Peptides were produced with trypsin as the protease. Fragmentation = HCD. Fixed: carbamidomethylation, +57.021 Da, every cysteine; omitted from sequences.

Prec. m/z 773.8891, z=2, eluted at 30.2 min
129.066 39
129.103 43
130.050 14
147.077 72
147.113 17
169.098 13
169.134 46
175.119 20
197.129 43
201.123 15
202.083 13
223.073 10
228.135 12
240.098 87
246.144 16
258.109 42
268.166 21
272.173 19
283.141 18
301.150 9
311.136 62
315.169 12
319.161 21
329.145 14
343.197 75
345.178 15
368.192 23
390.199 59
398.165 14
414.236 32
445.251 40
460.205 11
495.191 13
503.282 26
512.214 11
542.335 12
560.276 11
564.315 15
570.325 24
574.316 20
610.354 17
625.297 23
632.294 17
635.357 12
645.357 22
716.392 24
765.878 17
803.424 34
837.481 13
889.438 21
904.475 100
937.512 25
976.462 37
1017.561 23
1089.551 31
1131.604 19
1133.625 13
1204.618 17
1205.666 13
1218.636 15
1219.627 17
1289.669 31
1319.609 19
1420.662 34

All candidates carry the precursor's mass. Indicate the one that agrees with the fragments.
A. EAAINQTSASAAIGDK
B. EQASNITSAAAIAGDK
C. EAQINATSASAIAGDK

EQASNITSAAAIAGDK, choice B. b and y ions matched to peaks: 4 for A, 15 for B and 7 for C.

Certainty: confident
Fragment ions:
129.066	internal AG
129.103	y(1)-H2O
147.113	y(1)
202.083	internal SN
228.135	internal NI
240.098	b(2)-H2O
258.109	b(2)
301.150	a(3)
311.136	b(3)-H2O
315.169	internal SNI
319.161	y(3)
329.145	b(3)
390.199	y(4)
398.165	b(4)-H2O
503.282	y(5)
512.214	b(5)-H2O
574.316	y(6)
625.297	b(6)-H2O
645.357	y(7)
716.392	y(8)
803.424	y(9)
904.475	y(10)
1017.561	y(11)
1131.604	y(12)
1218.636	y(13)
1289.669	y(14)
Likely also present: KDVQVPAAQPVAPVQ, charge 2, m/z 773.93; its peaks: y(1) 147.077, y(2) 246.144, b(3) 343.197, y(4) 414.236, b(5) 570.325, y(6) 610.354, b(9) 937.512, b(11) 1133.625